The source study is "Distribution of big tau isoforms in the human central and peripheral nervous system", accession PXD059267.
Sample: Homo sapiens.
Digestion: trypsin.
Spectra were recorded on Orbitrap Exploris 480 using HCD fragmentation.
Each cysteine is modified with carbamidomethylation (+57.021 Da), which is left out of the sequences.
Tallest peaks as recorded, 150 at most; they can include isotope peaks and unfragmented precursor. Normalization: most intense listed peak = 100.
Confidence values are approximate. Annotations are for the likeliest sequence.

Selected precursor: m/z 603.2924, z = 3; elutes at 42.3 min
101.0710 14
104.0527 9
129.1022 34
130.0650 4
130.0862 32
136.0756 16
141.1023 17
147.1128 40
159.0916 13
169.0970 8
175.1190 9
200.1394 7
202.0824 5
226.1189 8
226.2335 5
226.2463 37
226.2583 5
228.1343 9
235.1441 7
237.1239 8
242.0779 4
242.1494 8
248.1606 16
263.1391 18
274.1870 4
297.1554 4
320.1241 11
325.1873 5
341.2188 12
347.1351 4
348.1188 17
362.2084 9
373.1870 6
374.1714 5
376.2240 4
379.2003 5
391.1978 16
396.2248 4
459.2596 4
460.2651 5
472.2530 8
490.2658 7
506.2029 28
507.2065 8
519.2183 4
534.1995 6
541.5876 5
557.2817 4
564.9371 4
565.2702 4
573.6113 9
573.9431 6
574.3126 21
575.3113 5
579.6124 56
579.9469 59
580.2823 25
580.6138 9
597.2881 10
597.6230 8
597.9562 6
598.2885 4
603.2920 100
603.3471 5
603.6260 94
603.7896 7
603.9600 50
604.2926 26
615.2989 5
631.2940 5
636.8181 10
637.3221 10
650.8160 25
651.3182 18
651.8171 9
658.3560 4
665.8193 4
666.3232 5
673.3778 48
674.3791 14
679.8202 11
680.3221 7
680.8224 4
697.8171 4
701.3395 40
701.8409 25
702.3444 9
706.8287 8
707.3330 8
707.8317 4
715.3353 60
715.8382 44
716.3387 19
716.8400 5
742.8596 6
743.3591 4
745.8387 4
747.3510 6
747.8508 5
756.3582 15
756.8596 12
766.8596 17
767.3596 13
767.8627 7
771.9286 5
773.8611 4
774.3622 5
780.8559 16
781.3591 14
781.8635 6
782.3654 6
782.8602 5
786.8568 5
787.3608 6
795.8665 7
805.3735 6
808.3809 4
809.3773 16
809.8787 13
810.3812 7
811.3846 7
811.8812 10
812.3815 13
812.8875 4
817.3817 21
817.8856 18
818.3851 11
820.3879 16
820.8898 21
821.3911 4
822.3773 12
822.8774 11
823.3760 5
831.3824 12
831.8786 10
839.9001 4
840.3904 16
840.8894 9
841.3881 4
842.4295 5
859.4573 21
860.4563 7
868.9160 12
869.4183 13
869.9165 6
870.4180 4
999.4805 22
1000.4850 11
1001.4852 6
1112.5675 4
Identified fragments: no assignments
Best hit: no peptide assigned
Neutral mass: 1806.855 Da